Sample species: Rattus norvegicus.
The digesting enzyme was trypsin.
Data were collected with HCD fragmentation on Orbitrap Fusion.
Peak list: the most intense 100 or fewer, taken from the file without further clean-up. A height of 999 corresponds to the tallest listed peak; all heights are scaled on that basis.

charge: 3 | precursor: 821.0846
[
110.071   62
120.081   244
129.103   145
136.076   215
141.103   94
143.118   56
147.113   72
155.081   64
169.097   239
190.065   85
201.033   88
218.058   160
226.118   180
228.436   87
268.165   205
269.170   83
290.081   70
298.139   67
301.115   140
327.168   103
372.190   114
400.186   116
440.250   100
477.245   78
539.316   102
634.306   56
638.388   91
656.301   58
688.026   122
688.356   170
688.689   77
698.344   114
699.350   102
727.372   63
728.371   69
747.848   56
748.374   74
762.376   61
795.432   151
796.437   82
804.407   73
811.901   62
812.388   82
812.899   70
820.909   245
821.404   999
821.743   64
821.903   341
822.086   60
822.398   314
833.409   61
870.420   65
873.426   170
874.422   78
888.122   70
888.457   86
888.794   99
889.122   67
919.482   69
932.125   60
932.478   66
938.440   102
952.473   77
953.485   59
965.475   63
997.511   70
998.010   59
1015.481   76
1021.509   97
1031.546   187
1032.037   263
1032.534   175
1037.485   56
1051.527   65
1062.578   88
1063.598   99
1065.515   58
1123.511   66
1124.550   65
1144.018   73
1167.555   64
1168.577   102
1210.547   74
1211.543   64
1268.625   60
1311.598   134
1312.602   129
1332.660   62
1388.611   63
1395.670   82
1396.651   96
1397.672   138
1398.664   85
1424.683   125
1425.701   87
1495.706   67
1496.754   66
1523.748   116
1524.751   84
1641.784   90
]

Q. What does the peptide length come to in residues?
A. It has 23 residues.

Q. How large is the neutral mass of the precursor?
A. 2460.232 Da. Working: subtract the proton mass 1.00728 from the m/z, then multiply by 3.

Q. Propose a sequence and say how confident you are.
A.
1. GN(deam)AGVPQTLVVITSSYPHYDVSR (95%)

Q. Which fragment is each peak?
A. 110.071 -> Imm-H, 136.076 -> Imm-Y, 301.115 -> b4, 372.190 -> a5, 400.186 -> b5, 656.301 -> y11^2, 762.376 -> y13^2, 873.426 -> y7, 874.422 -> y7 isotope, 1031.546 -> y18^2, 1123.511 -> y9, 1210.547 -> y10, 1211.543 -> y10 isotope, 1311.598 -> y11, 1312.602 -> y11 isotope, 1424.683 -> y12, 1523.748 -> y13, 1524.751 -> y13 isotope

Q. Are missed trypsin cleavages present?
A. The peptide contains none.

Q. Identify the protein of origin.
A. Collagen alpha-5(VI) chain (Col6a5, A0A0G2JTX7), residues 1129 to 1151.